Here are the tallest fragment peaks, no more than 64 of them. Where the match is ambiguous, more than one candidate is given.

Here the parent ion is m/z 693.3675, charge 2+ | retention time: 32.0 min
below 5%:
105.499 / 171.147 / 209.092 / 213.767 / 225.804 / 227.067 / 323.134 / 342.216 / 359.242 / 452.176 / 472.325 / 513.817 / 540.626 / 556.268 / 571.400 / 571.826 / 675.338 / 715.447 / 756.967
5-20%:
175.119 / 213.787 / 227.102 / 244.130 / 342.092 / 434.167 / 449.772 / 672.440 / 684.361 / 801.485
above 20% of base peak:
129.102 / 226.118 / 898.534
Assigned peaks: y1 +R = 175.119, y2 +K[+56.0262] = 359.242, y3 +I = 472.325, y4 +V = 571.400, y5 +T = 672.440, y6 +E = 801.485, y7 +P = 898.534, y7^2 = 449.772, y8^2 +K = 513.817, y2-NH3 = 342.216, b2-H2O = 227.067, b3-H2O = 342.092, p-H2O^2 = 684.361, PE-H2O internal = 209.092, PE internal = 227.102, DK internal = 244.130
Best hit: EDDKPETVIK[+56.0262]R
Confidence in the match: good
PTMs: propionylation on K10; Elemental formula: C59H100N16O22; Monoisotopic mass: 1384.7198 Da; Precursor error: +0.5 ppm; Matched intensity: 59%; Cleavages seen: 8 of 10; Protein: GTP:AMP phosphotransferase AK3, mitochondrial (Ak3, Q9WTP7); Taxon: Mus musculus; Measured neutral mass: 1384.720 Da

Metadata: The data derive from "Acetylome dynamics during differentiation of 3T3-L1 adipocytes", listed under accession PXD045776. Sample species: Mus musculus. Conditions of this sample: strain: 3T3-L1; material: differentiating adipocyte cells; extract: acetyl-lysine peptide immunoaffinity enrichment. Cleavage enzyme: trypsin. Instrument of acquisition: Q Exactive HF.